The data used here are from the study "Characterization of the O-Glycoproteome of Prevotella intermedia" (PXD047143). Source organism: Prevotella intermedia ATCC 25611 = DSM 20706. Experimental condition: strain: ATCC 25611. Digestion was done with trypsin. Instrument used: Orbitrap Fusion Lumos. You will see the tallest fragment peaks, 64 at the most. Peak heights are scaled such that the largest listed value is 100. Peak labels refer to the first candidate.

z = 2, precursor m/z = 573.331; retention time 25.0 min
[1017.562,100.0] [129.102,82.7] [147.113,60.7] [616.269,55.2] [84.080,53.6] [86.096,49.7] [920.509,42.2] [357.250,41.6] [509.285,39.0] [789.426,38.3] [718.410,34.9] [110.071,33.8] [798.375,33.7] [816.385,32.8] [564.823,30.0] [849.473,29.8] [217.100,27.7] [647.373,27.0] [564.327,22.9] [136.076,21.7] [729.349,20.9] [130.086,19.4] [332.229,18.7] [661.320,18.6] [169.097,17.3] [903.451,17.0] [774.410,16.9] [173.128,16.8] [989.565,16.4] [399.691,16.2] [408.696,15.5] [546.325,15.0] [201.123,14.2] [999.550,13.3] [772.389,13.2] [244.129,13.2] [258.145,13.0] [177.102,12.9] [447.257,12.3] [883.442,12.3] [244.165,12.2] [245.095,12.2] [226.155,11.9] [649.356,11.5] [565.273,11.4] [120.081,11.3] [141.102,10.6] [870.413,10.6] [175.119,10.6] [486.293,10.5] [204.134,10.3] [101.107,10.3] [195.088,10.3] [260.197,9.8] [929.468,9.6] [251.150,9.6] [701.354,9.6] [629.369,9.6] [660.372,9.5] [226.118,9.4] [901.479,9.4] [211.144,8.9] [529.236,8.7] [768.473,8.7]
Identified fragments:
- y9, 1017.562
- y1-H2O, 129.102
- y1, 147.113
- K-NH3 immonium, 84.080
- L/I immonium, 86.096
- y8, 920.509
- y3, 357.250
- y9^2+, 509.285
- precursor-NH3^2+, 564.823
- y7, 849.473
- precursor-H2O^2+, 564.327
- Y immonium, 136.076
- y1-NH3, 130.086
- int. PASLYE, 661.320
- int. PA, 169.097
- int. SL-CO, 173.128
- int. SL, 201.123
- b9, 999.550
- b7-NH3, 772.389
- b2, 226.155
- y5, 649.356
- int. PA-CO, 141.102
- y4, 486.293
- a1, 101.107
- y2, 260.197
- b6, 660.372
- int. PI, 211.144
Likeliest peptide: KPASLYEPIK (prob. 99%)
Formula: C54H88N12O15 | Calculated monoisotopic mass: 1144.6492 Da | Matched intensity: 54% | Precursor neutral mass: 1144.647 Da | Residues whose order the peaks leave open: S4-L5
Apparently also in the isolation window: REENSISLAATVDKGK, charge 3, m/z 573.31; its peaks: y2 204.134, y3 332.229, y4 447.257, b4 529.236, y5 546.325, b5 616.269, y6 647.373, y7 718.410, b6 729.349, b7 816.385, b8 929.468, y10 989.565